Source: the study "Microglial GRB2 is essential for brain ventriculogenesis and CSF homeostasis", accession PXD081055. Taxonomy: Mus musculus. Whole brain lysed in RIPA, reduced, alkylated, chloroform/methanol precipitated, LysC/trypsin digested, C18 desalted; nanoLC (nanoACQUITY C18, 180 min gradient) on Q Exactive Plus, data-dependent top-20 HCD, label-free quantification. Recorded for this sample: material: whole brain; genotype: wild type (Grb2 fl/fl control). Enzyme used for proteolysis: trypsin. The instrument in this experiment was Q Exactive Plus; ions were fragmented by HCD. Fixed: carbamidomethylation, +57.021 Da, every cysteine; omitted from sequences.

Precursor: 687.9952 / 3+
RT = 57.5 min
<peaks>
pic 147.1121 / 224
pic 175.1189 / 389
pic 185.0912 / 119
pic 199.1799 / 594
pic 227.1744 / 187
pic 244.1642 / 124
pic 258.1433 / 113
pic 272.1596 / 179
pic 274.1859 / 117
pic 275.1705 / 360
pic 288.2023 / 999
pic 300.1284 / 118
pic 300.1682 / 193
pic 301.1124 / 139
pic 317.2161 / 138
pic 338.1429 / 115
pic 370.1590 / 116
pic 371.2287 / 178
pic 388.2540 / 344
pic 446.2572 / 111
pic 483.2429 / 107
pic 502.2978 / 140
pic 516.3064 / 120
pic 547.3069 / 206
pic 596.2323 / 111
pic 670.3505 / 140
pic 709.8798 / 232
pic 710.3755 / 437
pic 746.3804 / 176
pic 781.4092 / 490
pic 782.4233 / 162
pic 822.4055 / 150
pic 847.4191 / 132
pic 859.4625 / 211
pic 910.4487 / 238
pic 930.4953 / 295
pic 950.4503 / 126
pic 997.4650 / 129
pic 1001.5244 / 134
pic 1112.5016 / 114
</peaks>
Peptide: LLEAHEEQN[Deamidated]SEAYTEAVK [fair]; alternatively LLEAHEEQNSEAYTEAVK as its M+1 isotope [speculative]
A deamidated peptide is hard to tell from a heavier isotope of the unmodified one.
Protein: Beta-soluble NSF attachment protein (Napb, P28663) | Precursor neutral mass: 2060.964 Da
Ions assigned for the first candidate: y1 (147.1121); a2 (199.1799); b2 (227.1744); y3 (317.2161); int EAH (338.1429); y4 (446.2572); y5 (547.3069); y6 (710.3755); y7 (781.4092); b7 (822.4055); y8 (910.4487); b8 (950.4503); y9 (997.4650); y10 (1112.5016)